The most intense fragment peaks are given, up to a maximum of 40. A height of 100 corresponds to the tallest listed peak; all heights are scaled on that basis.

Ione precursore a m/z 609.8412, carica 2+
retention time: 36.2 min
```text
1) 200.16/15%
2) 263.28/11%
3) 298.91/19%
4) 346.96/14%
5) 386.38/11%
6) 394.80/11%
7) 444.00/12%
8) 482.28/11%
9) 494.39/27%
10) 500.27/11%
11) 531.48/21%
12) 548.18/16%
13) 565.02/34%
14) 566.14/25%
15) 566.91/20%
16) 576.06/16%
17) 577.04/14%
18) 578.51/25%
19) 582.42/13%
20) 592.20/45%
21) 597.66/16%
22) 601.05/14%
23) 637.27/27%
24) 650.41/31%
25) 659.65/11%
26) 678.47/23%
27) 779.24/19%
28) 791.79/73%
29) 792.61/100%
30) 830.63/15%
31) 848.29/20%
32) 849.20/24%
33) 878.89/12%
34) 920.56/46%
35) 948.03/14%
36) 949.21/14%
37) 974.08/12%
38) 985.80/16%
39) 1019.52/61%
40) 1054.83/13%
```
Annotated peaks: 494.39: y4; 565.02: y5 +A; 678.47: y6 +L; 791.79: y7 +L; 920.56: y8 +E; 1019.52: y9 +V; 200.16: b2 +AQ; 637.27: b6-NH3; 601.05: parent-H2O^2
Call: AQVELLAFAEK [0.99]
Modified residues: none
Calculated mass: 1217.6656 Da
Backbone bonds with an ion: 6 of 10
Organism: Acetobacterium wieringae
Measured neutral mass: 1217.668 Da
Residues whose order the peaks leave open: A1-Q2, F8-K11

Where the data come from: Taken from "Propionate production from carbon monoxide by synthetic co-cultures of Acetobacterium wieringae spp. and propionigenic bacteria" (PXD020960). The study's record names Acetobacterium wieringae and Anaerotignum neopropionicum DSM 3847. Recorded for this sample: strain: Acetobacterium wieringae strain JM + Anaerotignum neopropionicum DSM 3847; material: cell pellet; treatment: carbon monoxide with 20 mM acetate; medium: basal medium with 1 mM formate, 0.1 g/L yeast extract, 20 mM acetate, CO/N2/CO2 (50:30:20) headspace; time: day 4; extract: SDS lysate, in-gel trypsin digest; fraction: gel slice 2. The proteins underwent trypsin digestion. Instrument: LTQ Orbitrap, CID. Fragments were measured at unit resolution, so match them within 0.5 m/z.